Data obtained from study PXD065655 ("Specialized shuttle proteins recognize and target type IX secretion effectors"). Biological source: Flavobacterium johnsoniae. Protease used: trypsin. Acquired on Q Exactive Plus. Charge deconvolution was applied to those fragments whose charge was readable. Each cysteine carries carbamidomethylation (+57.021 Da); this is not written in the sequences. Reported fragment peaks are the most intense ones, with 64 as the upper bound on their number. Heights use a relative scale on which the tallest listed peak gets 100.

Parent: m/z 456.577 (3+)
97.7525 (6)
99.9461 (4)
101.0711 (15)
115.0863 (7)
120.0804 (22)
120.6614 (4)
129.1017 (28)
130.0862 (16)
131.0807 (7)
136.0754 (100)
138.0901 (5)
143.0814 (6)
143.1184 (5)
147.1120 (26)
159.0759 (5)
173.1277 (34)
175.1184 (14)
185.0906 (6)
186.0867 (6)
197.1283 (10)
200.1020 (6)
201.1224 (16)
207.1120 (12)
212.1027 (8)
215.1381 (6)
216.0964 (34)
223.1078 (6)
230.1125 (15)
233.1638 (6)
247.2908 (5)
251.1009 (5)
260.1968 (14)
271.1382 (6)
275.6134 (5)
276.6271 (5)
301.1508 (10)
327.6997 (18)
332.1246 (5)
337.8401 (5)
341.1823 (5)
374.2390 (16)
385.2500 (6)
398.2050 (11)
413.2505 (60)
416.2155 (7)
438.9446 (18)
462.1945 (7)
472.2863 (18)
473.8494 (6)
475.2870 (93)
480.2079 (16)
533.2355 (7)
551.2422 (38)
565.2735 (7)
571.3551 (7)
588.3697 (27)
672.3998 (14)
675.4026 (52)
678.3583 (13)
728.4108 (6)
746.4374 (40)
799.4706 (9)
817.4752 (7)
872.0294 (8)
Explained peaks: 147.11: y1 +K, 260.20: y2 +I, 374.24: y3 +N, 475.29: y4 +T, 588.37: y5 +I, 675.40: y6 +S, 746.44: y7 +A, 817.48: y8 +A, 251.10: b2 +YS, 480.21: b4 +TQ, 551.24: b5 +A, 129.10: y1-H2O, 130.09: y1-NH3, 799.47: y8-H2O, 462.19: b4-H2O, 533.24: b5-H2O, 223.11: a2, 115.09: internal-AA-CO, 131.08: internal-AS-CO, 143.08: internal-AA, 159.08: internal-AS, 173.13: internal-SI-CO, 197.13: internal-IT-H2O, 200.10: internal-QA, 201.12: internal-SI, 212.10: internal-TQ-H2O, 215.14: internal-IT, 216.10: internal-TN, 230.11: internal-TQ, 271.14: internal-QAA, 301.15: internal-TQA, 416.22: internal-SITN, 101.07: immonium Q, 136.08: immonium Y
Peptide call: YSTQAAASITNIK
Confidence in the match: secure
Modified residues: none; Molecular formula: C59H98N16O21; Bonds covered: 10 of 12; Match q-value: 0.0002; Protein: Tetratricopeptide repeat-containing protein (SAMN05444388_105333, A0A1M5PDG3)